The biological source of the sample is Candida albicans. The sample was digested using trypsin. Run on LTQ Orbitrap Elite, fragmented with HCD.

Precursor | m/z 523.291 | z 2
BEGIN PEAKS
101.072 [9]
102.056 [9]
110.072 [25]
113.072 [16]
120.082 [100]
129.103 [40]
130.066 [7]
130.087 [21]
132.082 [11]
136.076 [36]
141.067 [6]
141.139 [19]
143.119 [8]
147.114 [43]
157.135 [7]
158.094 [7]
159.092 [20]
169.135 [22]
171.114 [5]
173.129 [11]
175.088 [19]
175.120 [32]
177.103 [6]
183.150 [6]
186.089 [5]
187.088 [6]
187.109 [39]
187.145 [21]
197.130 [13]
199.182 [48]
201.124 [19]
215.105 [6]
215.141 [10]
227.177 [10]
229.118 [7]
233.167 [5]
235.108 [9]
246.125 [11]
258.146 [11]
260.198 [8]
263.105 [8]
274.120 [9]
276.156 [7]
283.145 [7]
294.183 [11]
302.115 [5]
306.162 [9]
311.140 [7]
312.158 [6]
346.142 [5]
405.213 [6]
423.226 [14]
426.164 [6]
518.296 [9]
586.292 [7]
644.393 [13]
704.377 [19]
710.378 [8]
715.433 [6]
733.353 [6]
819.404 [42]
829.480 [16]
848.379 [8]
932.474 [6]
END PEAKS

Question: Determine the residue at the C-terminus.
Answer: R, that is, arginine.

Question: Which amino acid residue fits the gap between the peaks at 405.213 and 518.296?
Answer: Gap: 113.083 | Match: leucine or isoleucine (L/I) | Residue mass: 113.084

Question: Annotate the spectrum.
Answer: 102.06 [imm(E)], 158.09 [y(1)-NH3], 159.09 [imm(W)], 175.12 [y(1)], 199.18 [a(2)], 227.18 [b(2)], 405.21 [y(3)], 518.30 [y(4)], 704.38 [y(5)], 819.40 [y(6)]

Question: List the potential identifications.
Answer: LIDWLTER, 99%

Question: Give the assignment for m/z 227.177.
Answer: mz=227.177; ion=b(2); description=the first 2 residues (LI), charge 1+

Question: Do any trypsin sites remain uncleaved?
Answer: No site was missed.

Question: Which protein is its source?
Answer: Geranylgeranyl transferase type-2 subunit beta (BET2, O93830), residues 225 to 232.

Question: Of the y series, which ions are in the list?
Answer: y1, y3, y4, y5 and y6.